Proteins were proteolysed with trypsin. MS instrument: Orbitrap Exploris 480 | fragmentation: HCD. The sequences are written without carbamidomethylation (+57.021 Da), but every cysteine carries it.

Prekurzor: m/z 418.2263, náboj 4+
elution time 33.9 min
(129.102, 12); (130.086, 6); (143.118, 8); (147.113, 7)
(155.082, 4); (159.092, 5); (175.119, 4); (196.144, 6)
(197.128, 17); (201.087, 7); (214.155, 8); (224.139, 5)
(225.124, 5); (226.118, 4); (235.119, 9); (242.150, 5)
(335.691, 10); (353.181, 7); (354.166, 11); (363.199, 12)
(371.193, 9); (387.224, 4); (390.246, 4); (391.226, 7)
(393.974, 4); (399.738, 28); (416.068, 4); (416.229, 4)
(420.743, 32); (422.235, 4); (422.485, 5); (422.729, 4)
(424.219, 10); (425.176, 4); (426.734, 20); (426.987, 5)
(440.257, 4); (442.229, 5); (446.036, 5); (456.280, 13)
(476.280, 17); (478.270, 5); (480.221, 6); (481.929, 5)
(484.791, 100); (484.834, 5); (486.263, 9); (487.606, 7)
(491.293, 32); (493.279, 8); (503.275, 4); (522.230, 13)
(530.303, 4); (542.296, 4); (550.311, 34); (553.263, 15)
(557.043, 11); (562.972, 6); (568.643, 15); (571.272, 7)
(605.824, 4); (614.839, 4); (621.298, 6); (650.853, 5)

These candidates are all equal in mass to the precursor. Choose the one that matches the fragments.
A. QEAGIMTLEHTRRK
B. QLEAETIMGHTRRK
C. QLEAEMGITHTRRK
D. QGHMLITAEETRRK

QLEAEMGITHTRRK (C). Counting the matched b and y ions gives 1 for A, 7 for B, 9 for C and 1 for D.

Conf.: near certain
Fragment matches: 129.10 is y1-H2O | 130.09 is y1-NH3 | 147.11 is y1 | 201.09 is EA internal | 214.16 is a2 | 224.14 is b2-H2O | 225.12 is b2-NH3 | 242.15 is b2 | 353.18 is b3-H2O | 354.17 is b3-NH3 | 371.19 is b3 | 391.23 is y6-NH3 2+ | 399.74 is y6 2+ | 424.22 is b4-H2O | 442.23 is b4 | 456.28 is y7 2+ | 476.28 is y8-NH3 2+ | 484.79 is y8 2+ | 550.31 is y9 2+ | 553.26 is b5-H2O | 571.27 is b5 | 605.82 is y10-H2O 2+